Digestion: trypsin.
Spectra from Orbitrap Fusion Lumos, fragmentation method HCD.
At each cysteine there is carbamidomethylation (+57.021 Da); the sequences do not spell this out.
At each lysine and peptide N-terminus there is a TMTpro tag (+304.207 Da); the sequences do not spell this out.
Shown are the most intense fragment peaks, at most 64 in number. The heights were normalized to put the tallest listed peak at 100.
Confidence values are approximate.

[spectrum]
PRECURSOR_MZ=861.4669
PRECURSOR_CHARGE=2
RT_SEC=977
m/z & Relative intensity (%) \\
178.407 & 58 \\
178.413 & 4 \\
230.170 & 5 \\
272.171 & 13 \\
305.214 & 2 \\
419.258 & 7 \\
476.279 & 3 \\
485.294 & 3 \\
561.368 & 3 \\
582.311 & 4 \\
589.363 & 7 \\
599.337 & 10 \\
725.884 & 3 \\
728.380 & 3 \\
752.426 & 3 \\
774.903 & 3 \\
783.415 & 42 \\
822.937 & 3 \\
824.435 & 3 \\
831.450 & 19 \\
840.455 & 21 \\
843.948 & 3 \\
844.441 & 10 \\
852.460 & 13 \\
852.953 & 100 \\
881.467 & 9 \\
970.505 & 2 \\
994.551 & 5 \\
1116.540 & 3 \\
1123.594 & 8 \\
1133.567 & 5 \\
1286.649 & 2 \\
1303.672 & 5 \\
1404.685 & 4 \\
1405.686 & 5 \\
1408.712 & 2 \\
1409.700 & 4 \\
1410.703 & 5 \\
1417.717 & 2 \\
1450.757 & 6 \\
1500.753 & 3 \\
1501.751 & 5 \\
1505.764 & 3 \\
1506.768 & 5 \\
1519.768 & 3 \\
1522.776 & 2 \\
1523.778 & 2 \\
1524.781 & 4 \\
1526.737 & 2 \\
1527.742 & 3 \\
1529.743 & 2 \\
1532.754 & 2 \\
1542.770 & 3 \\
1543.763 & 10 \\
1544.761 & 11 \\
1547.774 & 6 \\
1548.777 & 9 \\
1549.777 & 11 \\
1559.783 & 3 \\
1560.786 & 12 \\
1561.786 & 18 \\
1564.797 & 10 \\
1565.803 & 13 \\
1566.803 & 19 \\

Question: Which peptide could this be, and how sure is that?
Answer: NGLYEIENGRPR, probability 0.99

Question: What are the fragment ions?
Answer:
  272.17 y2
  305.21 whole tag
  419.26 b1
  476.28 b2
  485.29 y4
  561.37 a3
  582.31 y5-NH3
  589.36 b3
  599.34 y5
  725.88 b10 2+
  728.38 y6
  752.43 b4
  824.44 y7-NH3
  852.46 prec-H2O 2+
  852.95 prec-NH3 2+
  881.47 b5
  970.51 y8
  994.55 b6
  1116.54 y9-NH3
  1123.59 b7
  1133.57 y9
  1286.65 y11-NH3
  1303.67 y11
  1450.76 b10

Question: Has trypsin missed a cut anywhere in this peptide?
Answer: Missed cleavages: none.

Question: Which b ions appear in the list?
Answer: b1, b2, b3, b4, b5, b6, b7 and b10.

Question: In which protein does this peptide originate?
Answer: ADP-ribose pyrophosphatase, mitochondrial (NUDT9, Q9BW91), residues 137 to 148.

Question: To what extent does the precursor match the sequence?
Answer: Expected m/z 861.4663; deviation +0.7 ppm.